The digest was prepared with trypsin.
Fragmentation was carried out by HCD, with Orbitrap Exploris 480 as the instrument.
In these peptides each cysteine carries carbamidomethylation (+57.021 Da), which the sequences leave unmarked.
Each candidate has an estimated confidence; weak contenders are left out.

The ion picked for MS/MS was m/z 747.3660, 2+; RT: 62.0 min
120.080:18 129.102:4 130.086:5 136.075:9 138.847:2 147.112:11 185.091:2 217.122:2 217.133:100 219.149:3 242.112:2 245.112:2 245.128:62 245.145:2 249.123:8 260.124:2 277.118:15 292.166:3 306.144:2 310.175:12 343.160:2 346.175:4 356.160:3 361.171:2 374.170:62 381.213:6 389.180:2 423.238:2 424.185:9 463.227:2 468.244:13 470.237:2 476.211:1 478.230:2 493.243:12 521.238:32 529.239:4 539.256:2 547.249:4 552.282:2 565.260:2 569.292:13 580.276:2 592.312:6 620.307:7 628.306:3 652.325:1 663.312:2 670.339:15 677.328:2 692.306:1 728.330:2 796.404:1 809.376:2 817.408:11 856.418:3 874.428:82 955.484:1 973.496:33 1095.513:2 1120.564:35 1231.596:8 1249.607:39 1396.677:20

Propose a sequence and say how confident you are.
1. PFEFVGFTTSAYK, secure

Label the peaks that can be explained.
147.112	y1
310.175	y2
381.213	y3
468.244	y4
569.292	y5
670.339	y6
817.408	y7
874.428	y8
973.496	y9
1120.564	y10
1249.607	y11
1396.677	y12
245.128	b2
374.170	b3
521.238	b4
620.307	b5
677.328	b6
129.102	y1-H2O
130.086	y1-NH3
292.166	y2-H2O
652.325	y6-H2O
856.418	y8-H2O
955.484	y9-H2O
1231.596	y11-H2O
356.160	b3-H2O
1095.513	b10-H2O
217.133	a2
346.175	a3
493.243	a4
592.312	a5
242.112	TSA-H2O internal
249.123	FT internal
260.124	TSA internal
277.118	FE internal
306.144	GFT internal
361.171	TTSA internal
424.185	FEF internal
120.080	imm. F
136.075	imm. Y

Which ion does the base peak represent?
m/z 217.133 = a2; the first 2 residues (PF), charge 1+, minus CO.